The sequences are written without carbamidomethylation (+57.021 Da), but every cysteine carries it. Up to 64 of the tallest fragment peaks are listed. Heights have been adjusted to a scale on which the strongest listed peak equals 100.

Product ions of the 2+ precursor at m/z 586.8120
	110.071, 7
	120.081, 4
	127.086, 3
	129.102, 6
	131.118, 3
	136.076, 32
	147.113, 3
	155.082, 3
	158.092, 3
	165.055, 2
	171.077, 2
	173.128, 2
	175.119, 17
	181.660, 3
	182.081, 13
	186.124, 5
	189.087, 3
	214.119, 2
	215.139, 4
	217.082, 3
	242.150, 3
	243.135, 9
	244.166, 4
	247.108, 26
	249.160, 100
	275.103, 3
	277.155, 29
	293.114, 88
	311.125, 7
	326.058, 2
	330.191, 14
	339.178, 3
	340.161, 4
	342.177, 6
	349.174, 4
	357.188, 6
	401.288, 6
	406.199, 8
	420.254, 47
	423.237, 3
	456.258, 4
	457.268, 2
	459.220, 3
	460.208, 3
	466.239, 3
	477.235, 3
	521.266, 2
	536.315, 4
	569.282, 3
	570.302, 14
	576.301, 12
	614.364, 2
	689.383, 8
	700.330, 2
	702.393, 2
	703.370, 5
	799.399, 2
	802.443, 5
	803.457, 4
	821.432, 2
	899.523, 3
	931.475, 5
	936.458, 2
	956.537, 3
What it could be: {"TDGPLIVQSDK": 0.90}
Modifications: none; Calculated mass: 1171.6085 Da; Matched intensity: 9%; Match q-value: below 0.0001; Protein's organism: Mycobacterium tuberculosis; Precursor neutral mass: 1171.609 Da; Stretches of unproven order: T1-D2, P4-L5, S9-D10
Fragment annotation:
576.30	y5
689.38	y6
129.10	y1-H2O
349.17	y3
477.24	y4
147.11	y1
459.22	y4-H2O
217.08	b2
460.21	y4-NH3
956.54	y9
189.09	a2
899.52	y8

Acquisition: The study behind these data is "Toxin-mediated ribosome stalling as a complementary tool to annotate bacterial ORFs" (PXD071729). In terms of species, the sample is from Mycobacterium tuberculosis H37Rv. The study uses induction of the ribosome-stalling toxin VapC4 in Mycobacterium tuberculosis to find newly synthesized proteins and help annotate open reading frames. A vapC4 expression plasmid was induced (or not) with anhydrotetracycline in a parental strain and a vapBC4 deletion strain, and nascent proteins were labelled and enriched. Digestion enzyme: trypsin. MS instrument: Orbitrap Eclipse.